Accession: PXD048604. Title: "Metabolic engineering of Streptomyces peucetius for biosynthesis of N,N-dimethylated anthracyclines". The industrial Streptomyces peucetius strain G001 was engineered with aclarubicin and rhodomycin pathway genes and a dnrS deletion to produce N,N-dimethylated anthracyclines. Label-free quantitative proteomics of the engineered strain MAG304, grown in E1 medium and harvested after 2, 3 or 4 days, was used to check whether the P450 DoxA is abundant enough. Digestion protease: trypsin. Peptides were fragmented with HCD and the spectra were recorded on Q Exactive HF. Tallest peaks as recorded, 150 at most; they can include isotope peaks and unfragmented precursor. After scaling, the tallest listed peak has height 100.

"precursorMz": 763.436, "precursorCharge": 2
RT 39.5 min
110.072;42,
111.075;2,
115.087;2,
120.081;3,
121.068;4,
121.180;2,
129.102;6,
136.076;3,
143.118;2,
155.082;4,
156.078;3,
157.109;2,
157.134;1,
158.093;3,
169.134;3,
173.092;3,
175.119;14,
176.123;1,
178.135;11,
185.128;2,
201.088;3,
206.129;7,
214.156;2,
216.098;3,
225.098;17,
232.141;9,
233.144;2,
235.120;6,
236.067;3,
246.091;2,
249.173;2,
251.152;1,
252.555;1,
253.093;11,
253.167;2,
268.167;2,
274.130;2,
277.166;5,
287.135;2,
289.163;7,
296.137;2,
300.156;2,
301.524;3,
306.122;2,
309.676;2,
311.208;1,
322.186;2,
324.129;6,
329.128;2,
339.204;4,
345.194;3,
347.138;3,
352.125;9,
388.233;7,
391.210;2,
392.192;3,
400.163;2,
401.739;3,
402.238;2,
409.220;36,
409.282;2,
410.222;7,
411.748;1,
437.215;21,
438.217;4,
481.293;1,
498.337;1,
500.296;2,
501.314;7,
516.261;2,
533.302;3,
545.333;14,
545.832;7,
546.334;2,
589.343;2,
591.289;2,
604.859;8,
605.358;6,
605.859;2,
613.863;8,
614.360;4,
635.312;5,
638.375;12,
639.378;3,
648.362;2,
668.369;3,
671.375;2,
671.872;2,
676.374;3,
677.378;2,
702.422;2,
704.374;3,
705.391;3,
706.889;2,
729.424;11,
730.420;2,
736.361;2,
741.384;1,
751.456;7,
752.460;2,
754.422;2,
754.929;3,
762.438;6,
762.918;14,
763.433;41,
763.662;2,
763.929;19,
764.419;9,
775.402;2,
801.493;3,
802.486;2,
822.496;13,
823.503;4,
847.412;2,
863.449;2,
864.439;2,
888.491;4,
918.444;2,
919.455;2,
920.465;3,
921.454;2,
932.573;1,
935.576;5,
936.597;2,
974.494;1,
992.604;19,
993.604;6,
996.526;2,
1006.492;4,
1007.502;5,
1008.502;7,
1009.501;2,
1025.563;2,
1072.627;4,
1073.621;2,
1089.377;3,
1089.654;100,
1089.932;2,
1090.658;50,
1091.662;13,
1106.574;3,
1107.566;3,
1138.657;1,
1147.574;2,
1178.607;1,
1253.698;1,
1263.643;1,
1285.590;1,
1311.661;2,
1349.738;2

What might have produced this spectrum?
{"LADHPGIALHLVGGR": "99%"}

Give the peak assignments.
175.12 is y1, 232.14 is y2, 289.16 is y3, 388.23 is y4, 501.31 is y5, 638.38 is y6, 751.46 is y7, 822.50 is y8, 411.75 is y8^2, 935.58 is y9, 992.60 is y10, 1089.65 is y11, 545.33 is y11^2, 613.86 is y12^2, 671.38 is y13^2, 706.89 is y14^2, 185.13 is b2, 300.16 is b3, 437.22 is b4, 591.29 is b6, 704.37 is b7, 775.40 is b8, 888.49 is b9, 1025.56 is b10, 676.37 is b14^2, 157.11 is y1-H2O, 158.09 is y1-NH3, 1072.63 is y11-NH3, 516.26 is b5-H2O, 157.13 is a2, 409.22 is a4, 754.42 is prec-H2O^2, 754.93 is prec-NH3^2, 763.43 is prec^2, 155.08 is int PG, 225.10 is int DH-CO, 235.12 is int HP, 251.15 is int LH, 253.09 is int DH, 268.17 is int PGI, 322.19 is int ALH, 324.13 is int ADH, 339.20 is int PGIA, 589.34 is int PGIALH, 110.07 is immonium H, 111.08 is immonium H M+1, 176.12 is y1 M+1, 233.14 is y2 M+1, 410.22 is a4 M+1, 438.22 is b4 M+1, 545.83 is y11^2 M+1, 546.33 is y11^2 M+2, 614.36 is y12^2 M+1, 639.38 is y6 M+1, 671.87 is y13^2 M+1, 752.46 is y7 M+1, 763.93 is prec^2 M+1, 823.50 is y8 M+1, 993.60 is y10 M+1, 1073.62 is y11-NH3 M+1, 1090.66 is y11 M+1, 1091.66 is y11 M+2

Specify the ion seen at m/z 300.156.
That's b3 at m/z 300.156, in other words the first 3 residues (LAD), charge 1+.

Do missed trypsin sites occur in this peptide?
There are none.